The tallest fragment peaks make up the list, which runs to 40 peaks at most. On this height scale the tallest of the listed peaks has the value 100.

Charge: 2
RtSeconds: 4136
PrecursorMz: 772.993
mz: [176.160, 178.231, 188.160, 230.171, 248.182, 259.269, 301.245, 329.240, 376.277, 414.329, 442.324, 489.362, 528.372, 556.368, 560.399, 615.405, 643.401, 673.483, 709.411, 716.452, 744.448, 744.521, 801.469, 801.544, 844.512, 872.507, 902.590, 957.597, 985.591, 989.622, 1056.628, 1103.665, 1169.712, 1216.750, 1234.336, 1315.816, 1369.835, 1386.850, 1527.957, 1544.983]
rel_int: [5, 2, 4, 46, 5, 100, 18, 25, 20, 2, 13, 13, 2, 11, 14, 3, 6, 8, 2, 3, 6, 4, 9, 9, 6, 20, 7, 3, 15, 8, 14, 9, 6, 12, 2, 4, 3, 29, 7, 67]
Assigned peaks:
376.277 y1+ +K(tmt)
489.362 y2+ +L
560.399 y3+ +A
673.483 y4+ +L
744.521 y5+ +A
801.544 y6+ +G
902.590 y7+ +T
989.622 y8+ +S
1103.665 y9+ +N
1216.750 y10+ +L
329.240 b1+ +(tmt)-V
442.324 b2+ +L
556.368 b3+ +N
643.401 b4+ +S
744.448 b5+ +T
801.469 b6+ +G
872.507 b7+ +A
985.591 b8+ +L
1056.628 b9+ +A
1169.712 b10+ +L
301.245 a1+
414.329 a2+
528.372 a3+
615.405 a4+
716.452 a5+
844.512 a7+
957.597 a8+
1544.983 precursor+
230.171 cleaved tag
Assignment: (tmt)-VLNSTGALALK(tmt)
Confidence: near certain
Modifications: a TMT 6/10/11-plex tag on the N-terminus and a TMT 6/10/11-plex tag on K11
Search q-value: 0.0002
Taxon: Bacillus subtilis
Measured neutral mass: 1543.971 Da

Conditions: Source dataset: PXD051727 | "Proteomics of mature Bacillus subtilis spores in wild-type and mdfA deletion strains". The sample was obtained from Bacillus subtilis PY79. Experimental condition: strain: PY79; material: mature spores; extract: high pH reversed-phase peptide fraction; fraction: 7. Proteolysis: trypsin. Instrument for these spectra: Orbitrap Fusion.